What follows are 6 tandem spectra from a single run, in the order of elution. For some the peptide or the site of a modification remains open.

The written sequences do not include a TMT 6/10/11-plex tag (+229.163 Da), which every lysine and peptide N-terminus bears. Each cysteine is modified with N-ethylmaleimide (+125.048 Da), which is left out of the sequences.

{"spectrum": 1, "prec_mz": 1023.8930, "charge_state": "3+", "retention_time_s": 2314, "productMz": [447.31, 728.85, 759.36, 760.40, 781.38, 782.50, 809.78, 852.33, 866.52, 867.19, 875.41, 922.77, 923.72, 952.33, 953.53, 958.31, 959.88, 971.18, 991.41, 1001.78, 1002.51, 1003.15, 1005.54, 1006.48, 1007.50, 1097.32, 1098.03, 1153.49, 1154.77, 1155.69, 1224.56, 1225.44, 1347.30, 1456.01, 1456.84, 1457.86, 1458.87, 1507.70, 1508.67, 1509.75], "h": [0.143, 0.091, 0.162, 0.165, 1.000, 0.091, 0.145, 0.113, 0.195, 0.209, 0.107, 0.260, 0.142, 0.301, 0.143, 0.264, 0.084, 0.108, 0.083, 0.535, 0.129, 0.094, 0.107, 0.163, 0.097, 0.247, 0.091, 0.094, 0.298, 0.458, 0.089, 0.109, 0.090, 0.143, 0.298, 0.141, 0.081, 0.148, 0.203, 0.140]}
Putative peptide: GKDKEAEDGIIAYDDCGVK via the M+2 peak (90%)
Formula: C123[13C]16H223N27[15N]4O43S
Calculated mass: 3066.6355 Da
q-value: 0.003
Protein match: Cold shock domain-containing protein E1 (Csde1, Q91W50)
Taxon: Mus musculus
Order not shown by the fragments: G1-D3, K4-D8, Y13-D14, C16-K19
Fragment annotation: y4 760.40, y5 +D 875.41, y7 +YD 1153.49, y8 +A 1224.56, y11 +GII 1507.70, b3 +GKD 759.36, b8^2 781.38, b9^2 +G 809.78, b11^2 +II 922.77, b12^2 +A 958.31, b14^2 +YD 1097.32, b15^2 +D 1154.77

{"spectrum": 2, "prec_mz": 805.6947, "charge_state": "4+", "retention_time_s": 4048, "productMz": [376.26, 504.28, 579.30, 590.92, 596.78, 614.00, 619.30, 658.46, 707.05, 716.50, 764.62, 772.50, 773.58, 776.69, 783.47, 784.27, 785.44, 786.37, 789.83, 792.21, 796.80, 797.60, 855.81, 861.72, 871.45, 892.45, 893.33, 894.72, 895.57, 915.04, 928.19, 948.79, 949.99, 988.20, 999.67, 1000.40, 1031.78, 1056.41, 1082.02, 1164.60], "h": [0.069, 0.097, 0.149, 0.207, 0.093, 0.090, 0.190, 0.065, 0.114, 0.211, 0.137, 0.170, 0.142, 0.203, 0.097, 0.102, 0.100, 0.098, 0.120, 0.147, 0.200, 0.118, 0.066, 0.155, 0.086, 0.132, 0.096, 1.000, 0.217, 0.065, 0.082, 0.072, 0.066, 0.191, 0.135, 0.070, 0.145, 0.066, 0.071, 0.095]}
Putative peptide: LDNTVVGQTSWKPISNQSWDQK via the M+1 peak (95%)
Formula: C135[13C]12H231N34[15N]3O43
Calculated mass: 3217.7340 Da
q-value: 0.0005
Protein match: Serine/threonine-protein kinase N2 (Pkn2, Q8BWW9)
Taxon: Mus musculus
Order not shown by the fragments: L1-V5, W11-K12, P13-I14, S15-Q17, S18-W19
Fragment annotation: y1 +K 376.26, y2 +Q 504.28, y3 +D 619.30, y5 +SW 892.45, y12^2 988.20, y13^2 +S 1031.78, y14^2 +T 1082.02, y15^3 +Q 764.62, y16^3 +G 783.47, b5 772.50, b6 +V 871.45, b8 +GQ 1056.41, b12^2 894.72, b14^2 +PI 999.67, b17^2 +SNQ 1164.60, b11-18^2 707.05, y5 iso1 893.33

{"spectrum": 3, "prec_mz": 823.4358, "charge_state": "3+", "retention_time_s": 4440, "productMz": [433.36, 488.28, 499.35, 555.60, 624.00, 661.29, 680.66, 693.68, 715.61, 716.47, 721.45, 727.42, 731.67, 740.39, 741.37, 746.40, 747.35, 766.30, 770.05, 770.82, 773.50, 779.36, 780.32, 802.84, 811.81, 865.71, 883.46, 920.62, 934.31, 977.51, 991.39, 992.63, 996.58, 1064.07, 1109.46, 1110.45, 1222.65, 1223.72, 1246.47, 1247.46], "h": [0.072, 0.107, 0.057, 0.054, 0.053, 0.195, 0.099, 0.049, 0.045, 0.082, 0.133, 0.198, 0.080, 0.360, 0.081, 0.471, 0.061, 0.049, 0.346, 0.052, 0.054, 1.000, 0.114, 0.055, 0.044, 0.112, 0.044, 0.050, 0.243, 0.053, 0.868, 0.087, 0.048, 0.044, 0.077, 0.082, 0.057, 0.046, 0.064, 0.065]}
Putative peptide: IPEQSVLLLHACAHNPTGVD (85%)
Formula: C106[13C]4H175N28[15N]O33S
Calculated mass: 2467.2732 Da
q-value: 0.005
Protein match: Aspartate aminotransferase, mitochondrial (Got2, P05202)
Taxon: Mus musculus
Specificity: one end was not made by the enzyme
Order not shown by the fragments: I1-V6, H10-A13, P16-T17
Fragment annotation: y5 488.28, y11 1246.47, y11^2 624.00, b6 883.46, b7 +L 996.58, b9 +LL 1222.65, b13^2 865.71, b14^2 +H 934.31, b15^2 +N 991.39, b15^3 661.29, b17^3 +PT 727.42, b18^3 +G 746.40, b19^3 +V 779.36, b5-18 766.30, b10^2 or y12^2 680.66, b9 iso1 1223.72

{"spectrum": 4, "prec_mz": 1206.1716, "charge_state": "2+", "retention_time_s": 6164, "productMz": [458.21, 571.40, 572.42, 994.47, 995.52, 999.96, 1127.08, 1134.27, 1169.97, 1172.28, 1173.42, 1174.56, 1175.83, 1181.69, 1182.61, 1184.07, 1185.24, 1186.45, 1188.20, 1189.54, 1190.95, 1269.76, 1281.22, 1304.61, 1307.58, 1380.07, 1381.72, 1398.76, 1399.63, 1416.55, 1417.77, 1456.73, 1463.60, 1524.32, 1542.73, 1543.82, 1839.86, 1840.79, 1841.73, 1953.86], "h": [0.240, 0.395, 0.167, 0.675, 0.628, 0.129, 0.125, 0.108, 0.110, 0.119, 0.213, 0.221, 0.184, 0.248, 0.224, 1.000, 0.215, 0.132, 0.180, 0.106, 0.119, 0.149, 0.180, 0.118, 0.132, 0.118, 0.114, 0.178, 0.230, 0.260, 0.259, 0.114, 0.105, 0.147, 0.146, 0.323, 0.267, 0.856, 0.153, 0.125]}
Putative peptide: DLLPTVSSWSTPPPSSLAGLR via the M+1 peak (90%)
Formula: C106[13C]4H177N26[15N]O33
Calculated mass: 2409.3107 Da
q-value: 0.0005
Protein match: Proline/serine-rich coiled-coil protein 1 (Psrc1, Q9D0P7)
Taxon: Mus musculus
Order not shown by the fragments: D1-L2, P4-V6, S7-W9, S10-T11, P12-R21
Fragment annotation: y10 994.47, y12 +ST 1182.61, y15 +SSW 1542.73, y18 +PTV 1839.86, b2 +DL 458.21, b3 +L 571.40, b11 1416.55, b11-18 1398.76, b3 iso1 572.42

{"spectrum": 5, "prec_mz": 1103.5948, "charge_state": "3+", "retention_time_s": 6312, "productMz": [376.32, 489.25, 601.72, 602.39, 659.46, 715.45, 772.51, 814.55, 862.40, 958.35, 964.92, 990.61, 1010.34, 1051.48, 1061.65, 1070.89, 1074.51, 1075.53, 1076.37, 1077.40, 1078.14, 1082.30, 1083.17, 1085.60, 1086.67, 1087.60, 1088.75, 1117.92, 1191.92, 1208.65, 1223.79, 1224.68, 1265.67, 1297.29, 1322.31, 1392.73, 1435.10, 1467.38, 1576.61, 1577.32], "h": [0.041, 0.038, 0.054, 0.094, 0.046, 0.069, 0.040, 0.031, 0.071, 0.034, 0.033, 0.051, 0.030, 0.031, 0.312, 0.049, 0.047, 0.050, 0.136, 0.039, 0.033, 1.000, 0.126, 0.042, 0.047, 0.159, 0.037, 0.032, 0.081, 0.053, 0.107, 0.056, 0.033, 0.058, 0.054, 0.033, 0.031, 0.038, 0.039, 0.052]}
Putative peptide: DVSALFPDVVNCM[+15.9949]QTDNLELKK via the M+1 peak (85%)
Formula: C137[13C]12H242N31[15N]3O45S2
Calculated mass: 3306.7448 Da
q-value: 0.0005
Protein match: AP-1 complex subunit beta-1 (Ap1b1, O35643)
Taxon: Mus musculus
Order not shown by the fragments: D1-A4, P7-D8, V9-T15, D16-K21
Fragment annotation: y1 +K 376.32, y7^2 659.46, y14^2 1117.92, y16^2 +PD 1223.79, y17^2 +F 1297.29, b4 602.39, b5 +L 715.45, b6 +F 862.40, b8 +PD 1074.51

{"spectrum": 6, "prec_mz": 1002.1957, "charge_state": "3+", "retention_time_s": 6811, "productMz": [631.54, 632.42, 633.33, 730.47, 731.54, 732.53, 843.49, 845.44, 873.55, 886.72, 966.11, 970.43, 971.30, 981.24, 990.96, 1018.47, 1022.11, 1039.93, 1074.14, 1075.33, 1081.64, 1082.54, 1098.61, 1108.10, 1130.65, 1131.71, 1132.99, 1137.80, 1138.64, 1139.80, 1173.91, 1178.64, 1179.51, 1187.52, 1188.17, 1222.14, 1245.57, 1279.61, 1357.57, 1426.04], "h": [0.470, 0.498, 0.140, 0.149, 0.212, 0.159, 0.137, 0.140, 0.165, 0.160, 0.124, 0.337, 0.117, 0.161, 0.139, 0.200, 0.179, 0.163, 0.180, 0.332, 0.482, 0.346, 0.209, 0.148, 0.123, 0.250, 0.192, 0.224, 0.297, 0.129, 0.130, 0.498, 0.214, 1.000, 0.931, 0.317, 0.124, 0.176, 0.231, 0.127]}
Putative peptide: GQGNWNMGPPGGLQEFNFIVPTGK via the M+1 peak (35%); alternatively GQGNWN[+0.9840]MGPPGGLQEFNFIVPTGK (15%); alternatively GQGNWNMGPPGGLQEFN[+0.9840]FIVPTGK (15%); alternatively GQGN[+0.9840]WNMGPPGGLQEFNFIVPTGK (15%)
Either deamidation, or the instrument picked a heavier isotope.
Fragment annotation (best match): y4 631.54, y5 +V 730.47, y6 +I 843.49, b19^2 1137.80, b20^2 +V 1187.52

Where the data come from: Origin (species): Mus musculus. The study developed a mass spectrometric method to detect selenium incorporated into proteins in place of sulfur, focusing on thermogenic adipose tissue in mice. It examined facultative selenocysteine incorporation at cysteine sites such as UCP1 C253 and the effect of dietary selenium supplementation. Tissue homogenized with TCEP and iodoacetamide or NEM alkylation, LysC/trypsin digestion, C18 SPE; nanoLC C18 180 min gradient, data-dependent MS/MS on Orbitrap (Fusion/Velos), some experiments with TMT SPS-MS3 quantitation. The protease used was trypsin. The measurements used LTQ Orbitrap Velos as the mass spectrometer and CID for fragmentation. MS2 resolution: low (0.5 m/z tolerance).